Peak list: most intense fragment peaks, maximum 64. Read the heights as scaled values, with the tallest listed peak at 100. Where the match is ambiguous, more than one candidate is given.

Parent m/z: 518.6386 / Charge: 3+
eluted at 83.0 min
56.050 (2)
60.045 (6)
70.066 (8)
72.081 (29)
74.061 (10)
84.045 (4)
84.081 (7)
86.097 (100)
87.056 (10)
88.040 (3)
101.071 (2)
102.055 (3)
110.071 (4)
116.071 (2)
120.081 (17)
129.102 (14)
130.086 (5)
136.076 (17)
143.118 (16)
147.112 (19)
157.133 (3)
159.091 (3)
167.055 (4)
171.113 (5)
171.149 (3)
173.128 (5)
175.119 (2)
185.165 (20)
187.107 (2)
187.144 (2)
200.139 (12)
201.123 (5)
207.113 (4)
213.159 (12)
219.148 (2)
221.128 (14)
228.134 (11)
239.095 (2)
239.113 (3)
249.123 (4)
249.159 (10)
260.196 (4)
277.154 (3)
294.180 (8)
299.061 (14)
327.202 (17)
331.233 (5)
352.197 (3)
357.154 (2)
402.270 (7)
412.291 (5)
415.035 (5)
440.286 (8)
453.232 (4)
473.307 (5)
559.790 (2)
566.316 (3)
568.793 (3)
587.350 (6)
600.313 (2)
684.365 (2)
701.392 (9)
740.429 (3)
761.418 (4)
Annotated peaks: y1 +K (147.112) | y1²⁺ (74.061) | y2 +I (260.196) | y3 +A (331.233) | y4 +A (402.270) | y5 +A (473.307) | y6 +N (587.350) | y6²⁺ (294.180) | y7 +N (701.392) | b2 +LV (213.159) | b3 +N (327.202) | b4 +I (440.286) | b8 (740.429) | y1-H2O (129.102) | y1-NH3 (130.086) | y7-NH3 (684.365) | a2 (185.165) | a4 (412.291) | internal-GL-CO (143.118) | internal-GL (171.113) | internal-VS (187.107) | internal-NI-CO (200.139) | internal-NI (228.134) | Imm-S (60.045) | Imm-V (72.081) | Imm-K-NH3 (84.081) | Imm-L/I (86.097) | Imm-N (87.056)
Hits:
1) LVNIVSGGLNNAAAIK	99%
Mods: none
Molecular formula: C68H120N20O21
Calculated mass: 1552.8937 Da
Precursor error: +0.2 ppm
Explained intensity: 67%
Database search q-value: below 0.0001
Source protein: serine--tRNA ligase (CNAG_01435, J9VKD0)
Position in protein: 336-351
Protein's organism: Cryptococcus neoformans
Order not shown by the fragments: L1-V2, V5-G8

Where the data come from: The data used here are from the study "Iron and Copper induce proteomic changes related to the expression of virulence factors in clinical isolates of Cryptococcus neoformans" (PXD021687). Derived from Cryptococcus neoformans VNI. The study asks how combined iron and copper exposure changes the cytoplasmic proteome of two clinical isolates of Cryptococcus neoformans var. grubii VNI with high and low pathogenicity. Each isolate was grown in minimal medium with or without 50 µM iron plus 500 µM copper, in four biological replicates, and the conditions were compared by label-free quantitative proteomics. Experimental condition: strain: clinical isolate 2807 (VNI); material: cytoplasmic protein extract of yeast cells; medium: minimal medium. The protein sample was treated with trypsin for digestion. The mass spectrometer used for acquisition was Q Exactive HF.